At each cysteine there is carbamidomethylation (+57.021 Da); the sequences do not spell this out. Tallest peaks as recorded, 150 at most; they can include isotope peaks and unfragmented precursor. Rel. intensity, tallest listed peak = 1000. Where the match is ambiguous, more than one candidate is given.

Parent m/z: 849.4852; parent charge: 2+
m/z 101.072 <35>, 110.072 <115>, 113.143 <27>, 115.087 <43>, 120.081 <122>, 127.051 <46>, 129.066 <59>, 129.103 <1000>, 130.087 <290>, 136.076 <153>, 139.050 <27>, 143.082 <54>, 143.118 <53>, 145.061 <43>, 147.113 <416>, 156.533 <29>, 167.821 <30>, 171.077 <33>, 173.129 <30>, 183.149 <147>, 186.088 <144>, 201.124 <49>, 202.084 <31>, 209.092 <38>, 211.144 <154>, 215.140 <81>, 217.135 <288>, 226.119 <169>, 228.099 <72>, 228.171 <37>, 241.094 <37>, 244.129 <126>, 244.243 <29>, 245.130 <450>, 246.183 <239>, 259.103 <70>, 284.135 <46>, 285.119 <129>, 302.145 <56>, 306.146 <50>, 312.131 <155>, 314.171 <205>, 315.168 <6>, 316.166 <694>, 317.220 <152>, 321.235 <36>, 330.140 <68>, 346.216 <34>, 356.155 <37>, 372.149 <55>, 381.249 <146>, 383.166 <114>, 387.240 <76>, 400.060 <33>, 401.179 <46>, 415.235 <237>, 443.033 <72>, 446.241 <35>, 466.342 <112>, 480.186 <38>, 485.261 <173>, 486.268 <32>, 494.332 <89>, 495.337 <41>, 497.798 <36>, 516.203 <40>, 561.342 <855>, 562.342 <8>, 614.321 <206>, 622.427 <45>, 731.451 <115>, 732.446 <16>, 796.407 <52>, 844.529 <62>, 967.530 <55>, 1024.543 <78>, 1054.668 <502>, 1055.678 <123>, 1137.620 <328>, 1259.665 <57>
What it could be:
1. GSGGAADKPLLGLPFAVK 0.99
Modifications: none | Theoretical neutral mass: 1696.9512 Da | Mass error: +2.7 ppm | Share of listed intensity explained: 62% | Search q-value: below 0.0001 | Order taken from the database: G1-S2, P9-L10, P14-F15
Fragment matches:
- y1, 147.113
- y2, 246.183
- y3, 317.220
- y5, 561.342
- y7, 731.451
- y8, 844.529
- y10, 1054.668
- b2, 145.061
- b3, 202.084
- b4, 259.103
- b5, 330.140
- b6, 401.179
- b7, 516.203
- b11, 967.530
- b12, 1024.543
- b13, 1137.620
- y1-H2O, 129.103
- y1-NH3, 130.087
- y2-H2O, 228.171
- b2-H2O, 127.051
- b4-H2O, 241.094
- b5-H2O, 312.131
- b6-H2O, 383.166
- a5, 302.145
- int GGA, 186.088
- int ADK, 315.168
- int PFA, 316.166
- int PLLG, 381.249
- int GLPF, 415.235
- int PLLGL, 494.332
- imm(F), 120.081
- int PLLGL iso1, 495.337
- y5 iso1, 562.342
- y10 iso1, 1055.678

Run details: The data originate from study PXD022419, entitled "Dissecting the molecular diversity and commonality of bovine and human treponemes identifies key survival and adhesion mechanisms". Experimental condition: material: cell pellet. Digestion enzyme: trypsin. Acquisition instrument: Q Exactive.